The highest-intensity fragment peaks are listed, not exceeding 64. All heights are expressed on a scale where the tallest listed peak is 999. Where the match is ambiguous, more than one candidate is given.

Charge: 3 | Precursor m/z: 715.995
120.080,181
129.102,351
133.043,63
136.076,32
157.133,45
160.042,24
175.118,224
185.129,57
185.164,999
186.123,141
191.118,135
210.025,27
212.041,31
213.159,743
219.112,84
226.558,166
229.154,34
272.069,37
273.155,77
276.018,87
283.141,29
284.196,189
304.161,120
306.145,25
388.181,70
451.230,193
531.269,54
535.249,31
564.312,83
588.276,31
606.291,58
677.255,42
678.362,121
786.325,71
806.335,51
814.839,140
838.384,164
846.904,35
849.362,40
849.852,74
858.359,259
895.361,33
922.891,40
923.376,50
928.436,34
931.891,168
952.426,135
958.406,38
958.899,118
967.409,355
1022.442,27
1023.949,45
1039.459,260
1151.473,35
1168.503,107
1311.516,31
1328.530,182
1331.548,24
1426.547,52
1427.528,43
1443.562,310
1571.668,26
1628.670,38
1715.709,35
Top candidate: VLAFSGKDC[+57.0215]ESNC[+57.0215]NLFER
Match probability: 99%
Modifications: carbamidomethylation on C9 and carbamidomethylation on C13; Molecular formula: C90H140N26O31S2; Theoretical neutral mass: 2144.9619 Da; Bonds covered: 17 of 17; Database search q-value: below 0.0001; Protein's organism: Fervidobacterium pennivorans; Observed mass: 2144.963 Da
Fragment ions: 120.080 -> imm. F | 133.043 -> imm. C(cam) | 157.133 -> int(LA-CO) | 175.118 -> y1 | 185.129 -> int(LA) | 185.164 -> a2 | 186.123 -> int(GK) | 191.118 -> int(AF-CO) | 213.159 -> b2 | 219.112 -> int(AF) | 273.155 -> int(SGK) | 284.196 -> b3 | 304.161 -> y2 | 306.145 -> int(AFS) | 388.181 -> int(SGKD) | 451.230 -> y3 | 564.312 -> y4 | 678.362 -> y5 | 786.325 -> y12(2+) | 806.335 -> y13-NH3(2+) | 814.839 -> y13(2+) | 838.384 -> y6 | 849.852 -> y14-NH3(2+) | 858.359 -> y14(2+) | 922.891 -> y15-H2O(2+) | 923.376 -> y15-NH3(2+) | 931.891 -> y15(2+) | 952.426 -> y7 | 958.406 -> y16-H2O(2+) | 958.899 -> y16-NH3(2+) | 967.409 -> y16(2+) | 1022.442 -> y8-NH3 | 1023.949 -> y17(2+) | 1039.459 -> y8 | 1151.473 -> y9-NH3 | 1168.503 -> y9 | 1311.516 -> y10-NH3 | 1328.530 -> y10 | 1443.562 -> y11 | 1571.668 -> y12 | 1628.670 -> y13 | 1715.709 -> y14

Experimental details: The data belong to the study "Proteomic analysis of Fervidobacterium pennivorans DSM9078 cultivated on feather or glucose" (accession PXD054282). The analysed material came from Fervidobacterium pennivorans DSM 9078. For digestion, trypsin was used. Instrument for these spectra: Orbitrap Exploris 480.